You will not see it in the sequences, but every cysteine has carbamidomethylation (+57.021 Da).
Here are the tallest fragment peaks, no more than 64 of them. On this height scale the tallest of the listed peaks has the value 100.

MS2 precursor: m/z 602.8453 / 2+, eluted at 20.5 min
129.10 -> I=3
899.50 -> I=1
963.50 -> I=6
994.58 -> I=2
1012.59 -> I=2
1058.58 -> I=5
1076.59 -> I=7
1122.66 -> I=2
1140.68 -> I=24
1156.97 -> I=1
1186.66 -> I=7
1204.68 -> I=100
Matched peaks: p at 1204.68, y10 at 1076.59, y9 at 963.50, b10 at 1058.58, y1-H2O at 129.10, y10-CH4SO at 1012.59, b10-CH4SO at 994.58, y9-CH4SO at 899.50
Putative peptide: KLSSPRGGM[Oxidation]KK [strong, 90%]
Chemical formula: C50H93N17O15S
Calculated mass: 1203.6758 Da
Error: +0.2 ppm
Explained intensity: 79%
Bonds covered: 3 of 10
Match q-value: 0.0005
Protein match: Large ribosomal subunit protein uL30 (RPL7, P18124)
Residues: 212-222
Measured neutral mass: 1203.676 Da
Order taken from the database: S3-K10

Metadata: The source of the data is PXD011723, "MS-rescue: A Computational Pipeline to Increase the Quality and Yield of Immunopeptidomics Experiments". Organism of origin: Homo sapiens. No protease was used to prepare these peptides. Spectra were acquired on Orbitrap Fusion Lumos.